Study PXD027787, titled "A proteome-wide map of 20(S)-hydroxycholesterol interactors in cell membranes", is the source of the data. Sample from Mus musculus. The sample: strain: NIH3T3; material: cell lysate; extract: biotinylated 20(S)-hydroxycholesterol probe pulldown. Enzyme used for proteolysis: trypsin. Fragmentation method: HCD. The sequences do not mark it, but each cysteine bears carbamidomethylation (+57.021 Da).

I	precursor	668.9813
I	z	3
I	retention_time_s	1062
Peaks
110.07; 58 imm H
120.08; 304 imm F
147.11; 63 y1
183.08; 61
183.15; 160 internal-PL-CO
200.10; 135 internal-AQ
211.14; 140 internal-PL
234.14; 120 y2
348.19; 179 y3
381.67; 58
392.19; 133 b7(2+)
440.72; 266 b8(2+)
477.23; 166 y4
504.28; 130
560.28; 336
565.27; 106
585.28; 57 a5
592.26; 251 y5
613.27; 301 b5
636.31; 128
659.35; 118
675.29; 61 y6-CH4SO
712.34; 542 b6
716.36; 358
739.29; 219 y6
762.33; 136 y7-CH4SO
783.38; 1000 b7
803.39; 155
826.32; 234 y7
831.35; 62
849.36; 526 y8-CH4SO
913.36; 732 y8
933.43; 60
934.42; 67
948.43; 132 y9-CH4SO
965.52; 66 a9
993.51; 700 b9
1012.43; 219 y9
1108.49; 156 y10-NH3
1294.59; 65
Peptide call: FAQEHVAPLVSSM[Oxidation]DENSK
Estimated probability: 99%
Modified residues: oxidation on M13 | Monoisotopic mass: 2003.9259 Da | Error: -1.9 ppm | Bonds covered: 13 of 17 | Residues the ladder does not order: F1-H5